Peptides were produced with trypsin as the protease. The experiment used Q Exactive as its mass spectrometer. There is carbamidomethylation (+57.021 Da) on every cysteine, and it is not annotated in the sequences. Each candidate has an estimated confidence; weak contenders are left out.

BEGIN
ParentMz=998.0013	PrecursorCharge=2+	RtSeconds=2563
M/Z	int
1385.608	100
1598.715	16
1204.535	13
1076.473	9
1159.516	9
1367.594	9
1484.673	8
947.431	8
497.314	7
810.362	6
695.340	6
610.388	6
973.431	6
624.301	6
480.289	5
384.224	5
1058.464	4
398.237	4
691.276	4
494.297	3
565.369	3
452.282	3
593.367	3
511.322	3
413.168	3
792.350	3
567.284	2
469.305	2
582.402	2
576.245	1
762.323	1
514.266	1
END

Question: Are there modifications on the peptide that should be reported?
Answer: Modifications to report: none.

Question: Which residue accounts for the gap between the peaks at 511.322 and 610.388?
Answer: The step is 99.066; valine (V) has residue mass 99.068 and matches it.

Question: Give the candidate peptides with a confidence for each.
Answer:
#1 IGIINVPEWYDAGKEQY (confident, 99%)

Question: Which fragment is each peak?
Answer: {"494.297": "b5-17", "511.322": "b5", "567.284": "y4", "576.245": "PEWY internal", "582.402": "a6", "593.367": "b6-17", "610.388": "b6", "624.301": "y5", "691.276": "PEWYD internal", "695.340": "y6", "792.350": "y7-18", "810.362": "y7", "973.431": "y8", "1159.516": "y9", "1367.594": "y11-18", "1385.608": "y11", "1484.673": "y12", "1598.715": "y13"}

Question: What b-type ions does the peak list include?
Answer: b5 and b6.